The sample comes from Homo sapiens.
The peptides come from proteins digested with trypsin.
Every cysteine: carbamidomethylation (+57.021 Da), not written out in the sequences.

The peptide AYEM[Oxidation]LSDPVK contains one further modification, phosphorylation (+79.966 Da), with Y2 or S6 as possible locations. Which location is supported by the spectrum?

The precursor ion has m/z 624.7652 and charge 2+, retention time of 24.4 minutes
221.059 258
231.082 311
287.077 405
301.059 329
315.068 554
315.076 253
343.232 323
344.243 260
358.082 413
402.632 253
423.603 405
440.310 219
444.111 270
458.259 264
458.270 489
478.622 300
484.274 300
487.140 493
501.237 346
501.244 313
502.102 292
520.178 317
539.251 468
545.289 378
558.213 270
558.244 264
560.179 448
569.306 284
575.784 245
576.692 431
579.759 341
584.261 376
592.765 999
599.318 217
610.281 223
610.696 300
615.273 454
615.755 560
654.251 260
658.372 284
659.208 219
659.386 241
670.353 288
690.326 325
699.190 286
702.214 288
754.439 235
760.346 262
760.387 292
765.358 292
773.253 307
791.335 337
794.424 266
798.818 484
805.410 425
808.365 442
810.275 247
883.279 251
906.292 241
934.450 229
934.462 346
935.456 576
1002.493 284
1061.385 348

Assigned site Y2: AY[Phospho]EM[Oxidation]LSDPVK. Placement on Y2 fits y5 at 545.289, y6 at 658.372 and y7 at 805.410; placement on S6 does not.

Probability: 99%
Labelled peaks: 592.77 (parent-CH4SO^2); 615.76 (parent-H2O^2); 805.41 (y7); 287.08 (a2); 545.29 (y5); 343.23 (y3); 773.25 (b6-H2O); 658.37 (y6); 444.11 (b3); 458.26 (y4); 315.08 (b2); 906.29 (b7); 934.45 (y8)